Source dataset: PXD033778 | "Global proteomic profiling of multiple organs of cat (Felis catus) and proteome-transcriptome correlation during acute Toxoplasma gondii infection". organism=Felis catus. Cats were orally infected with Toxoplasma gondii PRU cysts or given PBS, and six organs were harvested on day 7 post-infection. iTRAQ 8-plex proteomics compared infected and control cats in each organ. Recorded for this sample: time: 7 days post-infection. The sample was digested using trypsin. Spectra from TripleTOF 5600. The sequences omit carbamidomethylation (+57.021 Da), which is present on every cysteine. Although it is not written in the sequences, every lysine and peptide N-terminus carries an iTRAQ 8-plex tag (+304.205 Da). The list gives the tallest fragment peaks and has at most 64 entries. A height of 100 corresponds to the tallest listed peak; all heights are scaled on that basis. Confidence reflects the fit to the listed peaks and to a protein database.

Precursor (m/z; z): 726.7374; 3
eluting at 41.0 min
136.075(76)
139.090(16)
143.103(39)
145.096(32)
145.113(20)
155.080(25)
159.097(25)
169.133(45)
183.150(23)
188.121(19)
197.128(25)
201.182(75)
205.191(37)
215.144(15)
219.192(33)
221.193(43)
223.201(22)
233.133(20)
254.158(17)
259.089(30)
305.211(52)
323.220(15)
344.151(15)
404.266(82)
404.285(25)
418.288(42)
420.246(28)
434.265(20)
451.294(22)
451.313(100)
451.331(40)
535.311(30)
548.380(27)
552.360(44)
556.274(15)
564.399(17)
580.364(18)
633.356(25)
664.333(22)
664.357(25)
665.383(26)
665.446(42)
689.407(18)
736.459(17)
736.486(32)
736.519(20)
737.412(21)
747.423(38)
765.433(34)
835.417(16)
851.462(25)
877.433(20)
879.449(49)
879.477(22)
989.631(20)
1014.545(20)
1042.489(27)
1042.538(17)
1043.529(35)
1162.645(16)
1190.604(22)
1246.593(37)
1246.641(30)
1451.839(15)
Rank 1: VMETNYFGPVALTK, confident
Modified residues: only the fixed ones | Chemical formula: C86[13C]14H160N22[15N]2O27S | Mass error: -5.1 ppm | Share of listed intensity explained: 31% | Cleavages seen: 12 of 13
Fragment annotation:
y1+: 451.31
y2+: 552.36
y3+: 665.45
y4+: 736.49
y5++: 418.29
y7+: 989.63
b1+: 404.29
b2+: 535.31
b3+: 664.36
b5+: 879.45
b6+: 1042.54
b8+: 1246.59
immonium Y: 136.08
cleaved tag: 305.21